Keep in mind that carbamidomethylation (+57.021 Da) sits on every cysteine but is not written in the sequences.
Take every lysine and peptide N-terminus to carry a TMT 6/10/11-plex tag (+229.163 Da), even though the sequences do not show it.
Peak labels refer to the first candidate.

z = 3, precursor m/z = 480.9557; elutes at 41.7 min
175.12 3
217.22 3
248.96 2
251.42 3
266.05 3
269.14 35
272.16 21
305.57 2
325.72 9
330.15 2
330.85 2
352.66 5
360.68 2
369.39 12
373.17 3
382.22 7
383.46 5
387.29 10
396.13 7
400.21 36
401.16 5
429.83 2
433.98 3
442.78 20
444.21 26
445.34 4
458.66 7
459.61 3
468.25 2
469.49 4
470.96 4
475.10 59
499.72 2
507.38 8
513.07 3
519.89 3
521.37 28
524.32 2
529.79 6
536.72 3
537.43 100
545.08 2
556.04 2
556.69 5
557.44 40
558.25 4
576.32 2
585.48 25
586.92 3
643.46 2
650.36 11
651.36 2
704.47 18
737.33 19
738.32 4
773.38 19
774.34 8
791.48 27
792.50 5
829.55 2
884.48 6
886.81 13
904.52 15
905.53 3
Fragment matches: y1 175.12; y2 272.16; y3 400.21; y4 537.43; y4++ 269.14; y5 650.36; y5++ 325.72; y6 737.33; y6++ 369.39; y7 884.48; y7++ 442.78; b2 444.21; b3 557.44; b4 704.47; b5 791.48; b6 904.52; b7++ 521.37; b8++ 585.48; y3-H2O 382.22; b5-H2O 773.38; b5-H2O++ 387.29; prec-H2O+++ 475.10; y3 13C 401.16; b2 13C 445.34; b3 13C 558.25; y5 13C 651.36; y6 13C 738.32; b5-H2O 13C 774.34; b5 13C 792.50; b6 13C 905.53
Sequence: TIIFSIHQPR
Confidence: near certain
Calculated monoisotopic mass: 1439.8452 Da
Precursor error: +0.1 ppm
Share of listed intensity explained: 83%
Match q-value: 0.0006
Measured neutral mass: 1439.845 Da
Order not fixed by the main ion series: T1-I2

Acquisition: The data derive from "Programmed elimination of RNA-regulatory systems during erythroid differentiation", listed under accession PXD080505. The study covers Homo sapiens and Mus musculus. Proteins were subjected to digestion with trypsin. Fragmentation: CID. MS2 resolution: low (0.5 m/z tolerance).